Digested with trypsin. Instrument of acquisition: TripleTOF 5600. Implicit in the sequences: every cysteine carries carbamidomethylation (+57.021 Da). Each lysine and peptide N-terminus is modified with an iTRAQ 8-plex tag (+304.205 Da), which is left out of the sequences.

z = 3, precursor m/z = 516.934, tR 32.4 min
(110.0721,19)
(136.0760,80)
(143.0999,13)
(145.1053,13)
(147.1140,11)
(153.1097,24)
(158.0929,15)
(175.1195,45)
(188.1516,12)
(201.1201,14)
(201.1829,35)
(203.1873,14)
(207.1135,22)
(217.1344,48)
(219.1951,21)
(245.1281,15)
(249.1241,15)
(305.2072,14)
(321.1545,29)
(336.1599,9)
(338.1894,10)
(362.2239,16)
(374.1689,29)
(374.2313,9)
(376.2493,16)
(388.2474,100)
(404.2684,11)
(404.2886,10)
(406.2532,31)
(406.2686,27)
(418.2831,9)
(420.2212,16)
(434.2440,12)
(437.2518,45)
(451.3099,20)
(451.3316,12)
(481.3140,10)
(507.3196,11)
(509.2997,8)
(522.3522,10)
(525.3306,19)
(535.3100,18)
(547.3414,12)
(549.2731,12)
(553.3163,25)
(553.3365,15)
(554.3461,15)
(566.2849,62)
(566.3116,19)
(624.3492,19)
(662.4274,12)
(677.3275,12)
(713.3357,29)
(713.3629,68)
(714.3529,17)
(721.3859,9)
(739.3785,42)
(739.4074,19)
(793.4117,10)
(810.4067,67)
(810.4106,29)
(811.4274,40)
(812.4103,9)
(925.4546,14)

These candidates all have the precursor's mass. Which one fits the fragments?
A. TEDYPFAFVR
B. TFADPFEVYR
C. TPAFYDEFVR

Answer: B (TFADPFEVYR).

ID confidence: very strong
Fragment assignments:
175.12: y1+
437.25: y3+
566.28: y4+
713.36: y5+
810.41: y6+
925.45: y7+
406.25: b1+
553.34: b2+
739.38: b4+
158.09: y1-NH3+
321.15: y2-NH3+
420.22: y3-NH3+
549.27: y4-NH3+
535.31: b2-H2O+
721.39: b4-H2O+
525.33: a2+
374.17: internal PFE
136.08: imm. Y